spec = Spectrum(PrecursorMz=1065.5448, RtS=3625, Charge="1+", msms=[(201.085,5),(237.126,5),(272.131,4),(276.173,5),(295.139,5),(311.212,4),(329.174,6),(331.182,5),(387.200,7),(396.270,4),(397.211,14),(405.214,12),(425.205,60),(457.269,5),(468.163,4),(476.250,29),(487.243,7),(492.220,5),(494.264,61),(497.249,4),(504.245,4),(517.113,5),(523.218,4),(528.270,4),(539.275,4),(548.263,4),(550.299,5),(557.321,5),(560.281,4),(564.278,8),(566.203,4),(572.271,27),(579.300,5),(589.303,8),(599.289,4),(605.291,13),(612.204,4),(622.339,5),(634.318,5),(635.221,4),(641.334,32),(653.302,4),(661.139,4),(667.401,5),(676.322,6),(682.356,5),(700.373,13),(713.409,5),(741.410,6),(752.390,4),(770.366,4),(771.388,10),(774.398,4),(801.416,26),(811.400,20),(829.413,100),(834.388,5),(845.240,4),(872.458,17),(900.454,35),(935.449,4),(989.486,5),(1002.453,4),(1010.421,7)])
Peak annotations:
int AE: 201.085
y2: 237.126
int FK: 276.173
int EFK-H2O: 387.200
a4: 397.211
int EFK: 405.214
b4: 425.205
y4-H2O: 476.250
y4: 494.264
b5: 572.271
y5: 641.334
b6-H2O: 682.356
b6: 700.373
y6: 770.366
a7: 801.416
b7-H2O: 811.400
b7: 829.413
a8: 872.458
b8: 900.454
Best candidate: (pyro)-QIAEFKEAF - very strong
Modified residues: cyclisation to pyroglutamate on the N-terminus; Formula: C51H72N10O15; Calculated mass: 1064.5179 Da; Matched intensity: 67%; Bond coverage: 6 of 8; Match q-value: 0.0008; Protein's organism: Homo sapiens; Order not fixed by the main ion series: Q1-A3

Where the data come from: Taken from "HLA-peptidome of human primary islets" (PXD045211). The biological material was derived from Homo sapiens. Experimental condition: material: pancreatic islets; clinical group: non-diabetic donor; treatment: none (untreated); extract: HLA class I-bound peptides (W6/32 immunoprecipitation). Enzyme: none (no digestion step). The mass spectrometer used for acquisition was timsTOF SCP.